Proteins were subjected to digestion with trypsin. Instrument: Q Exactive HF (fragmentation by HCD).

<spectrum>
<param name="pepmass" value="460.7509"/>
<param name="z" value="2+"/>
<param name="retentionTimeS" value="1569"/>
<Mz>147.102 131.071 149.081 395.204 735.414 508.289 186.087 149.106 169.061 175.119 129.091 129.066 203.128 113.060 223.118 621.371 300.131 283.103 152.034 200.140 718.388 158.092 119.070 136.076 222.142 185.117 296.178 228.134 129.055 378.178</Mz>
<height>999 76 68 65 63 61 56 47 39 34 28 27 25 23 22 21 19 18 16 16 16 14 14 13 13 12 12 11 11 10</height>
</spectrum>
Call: GQNLLGYR (near certain)
Modified residues: none
Error: -0.3 ppm
Intensity explained: 23%
Bond coverage: 5 of 7
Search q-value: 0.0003
Ion assignments: y3 (395.204) | y6 (735.414) | y4 (508.289) | b2 (186.087) | b2-NH3 (169.061) | y1 (175.119) | y5 (621.371) | b3 (300.131) | b3-NH3 (283.103) | y6-NH3 (718.388) | a2 (158.092) | imm(Y) (136.076) | y3-NH3 (378.178)